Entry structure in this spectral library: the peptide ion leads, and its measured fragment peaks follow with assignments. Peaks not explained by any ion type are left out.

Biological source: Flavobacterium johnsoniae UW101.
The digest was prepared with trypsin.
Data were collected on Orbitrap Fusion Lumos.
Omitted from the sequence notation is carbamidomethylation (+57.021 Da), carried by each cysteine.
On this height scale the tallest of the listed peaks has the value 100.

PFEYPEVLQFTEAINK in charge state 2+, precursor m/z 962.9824
217.1324   100 "a2"
227.1015   25 "PE internal"
242.1489   8 "LQ internal"
244.1277   8 "y2-NH3"
245.1272   85 "b2"
249.1223   8 "FT internal"
261.1543   24 "y2"
276.1330   9 "QF internal"
277.1169   13 "FE internal"
326.1696   34 "PEV internal"
346.1745   10 "a3"
374.1691   93 "b3"
377.1806   8 "QFT internal"
439.2524   15 "PEVL internal"
440.1790   10 "FEY internal"
445.2746   11 "y4"
509.2363   18 "a4"
537.2308   18 "b4"
567.3104   14 "PEVLQ internal"
574.3166   9 "y5"
675.3621   8 "y6"
714.3755   10 "PEVLQF internal"
822.4299   13 "y7"
862.3913   7 "b7"
950.4880   10 "y8"
1063.5682   10 "y9"
1388.7264   30 "y12"
Estimated probability: 99%

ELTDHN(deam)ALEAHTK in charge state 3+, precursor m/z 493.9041
129.1013   58 "y1-H2O"
147.1118   37 "y1"
215.1379   56 "a2"
248.1594   29 "y2"
338.1418   29 "EAH internal"
344.1796   23 "b3"
367.2069   29 "y3-H2O"
385.2172   83 "y3"
456.2543   49 "y4"
567.2845   39 "y5-H2O"
578.2544   24 "b5-H2O"
585.2958   76 "y5"
619.2909   22 "y11++"
693.2791   56 "b6-H2O"
698.3768   27 "y6"
764.3160   100 "b7-H2O"
884.4421   24 "y8"
Estimated probability: 98%